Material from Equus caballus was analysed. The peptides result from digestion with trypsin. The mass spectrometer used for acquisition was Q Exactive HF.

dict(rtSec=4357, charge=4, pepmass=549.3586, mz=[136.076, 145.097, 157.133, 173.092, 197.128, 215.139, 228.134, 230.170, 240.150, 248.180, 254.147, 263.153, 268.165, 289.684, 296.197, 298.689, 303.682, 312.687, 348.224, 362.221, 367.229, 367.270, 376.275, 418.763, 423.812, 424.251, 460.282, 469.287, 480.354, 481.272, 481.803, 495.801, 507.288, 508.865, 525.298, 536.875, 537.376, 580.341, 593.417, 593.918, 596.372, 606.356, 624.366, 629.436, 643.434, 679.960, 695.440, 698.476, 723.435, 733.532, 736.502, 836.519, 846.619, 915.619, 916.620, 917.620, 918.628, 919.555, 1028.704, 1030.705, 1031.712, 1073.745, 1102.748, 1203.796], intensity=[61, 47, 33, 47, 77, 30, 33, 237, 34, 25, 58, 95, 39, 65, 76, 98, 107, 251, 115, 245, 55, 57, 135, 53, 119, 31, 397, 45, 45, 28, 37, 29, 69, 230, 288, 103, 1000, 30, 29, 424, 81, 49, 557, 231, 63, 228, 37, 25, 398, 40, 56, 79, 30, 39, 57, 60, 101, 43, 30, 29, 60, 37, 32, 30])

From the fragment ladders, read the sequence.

Charge 4+ and m/z 549.3586 put the neutral mass of the precursor at 2193.405 Da.

The y ladder begins at 19.018 (water plus a proton) and is read from the C-terminus:
y1 376.275: +357.257 = K(+229.16)
y2 733.532: +357.257 = K(+229.16)
y3 846.619: +113.087 = L/I
y? 1073.745: +227.126 = possibly A + R, or L/I + N, or Q + V
From the final y ion to the full peptide (MH+): 1120.67 = an unassigned stretch

The b series goes from the N-terminus, and its starting value is a proton (1.007):
b1 367.229: +366.222 = H with the terminal +229.16
b2 424.251: +57.022 = G
b3 525.298: +101.047 = T
b4 624.366: +99.068 = V
b5 723.435: +99.069 = V
b6 836.519: +113.084 = L/I

b 836.519 plus y 1073.745 differs from the neutral mass plus two protons by 285.16 = possibly E + R, or V + W

These singly charged ions give only part of the sequence: [TMT6plex]-HGTVVL[285.16 Da][227.126 Da]LK[TMT6plex]K[TMT6plex]. I and L are not distinguished.

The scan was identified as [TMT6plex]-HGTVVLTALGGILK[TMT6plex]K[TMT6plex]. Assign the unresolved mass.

285.16 = TAL (calculated 285.169)
227.126 = GGI (calculated 227.127)
Whole peptide: calculated 2193.418 Da, measured 2193.405.

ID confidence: almost certain, 99%
Identified fragments: internal TA-CO = 145.097, internal TA = 173.092, internal LT-H2O = 197.128, internal LT = 215.139, internal LGG = 228.134, whole tag = 230.170, b(3)-H2O²⁺ = 254.147, b(3)²⁺ = 263.153, b(4)-H2O²⁺ = 303.682, b(4)²⁺ = 312.687, b(5)²⁺ = 362.221, b(1) = 367.229, y(2)²⁺ = 367.270, y(1) = 376.275, b(6)²⁺ = 418.763, y(3)²⁺ = 423.812, b(2) = 424.251, b(7)-H2O²⁺ = 460.282, b(7)²⁺ = 469.287, y(4)²⁺ = 480.354, b(8)-H2O²⁺ = 495.801, b(3)-H2O = 507.288, y(5)²⁺ = 508.865, b(3) = 525.298, y(6)²⁺ = 537.376, y(7)²⁺ = 593.918, a(4) = 596.372, b(4)-H2O = 606.356, b(4) = 624.366, y(8)²⁺ = 629.436, y(9)²⁺ = 679.960, a(5) = 695.440, b(5) = 723.435, y(2) = 733.532, y(10)²⁺ = 736.502, b(6) = 836.519, y(3) = 846.619, b(7)-H2O = 919.555, y(6) = 1073.745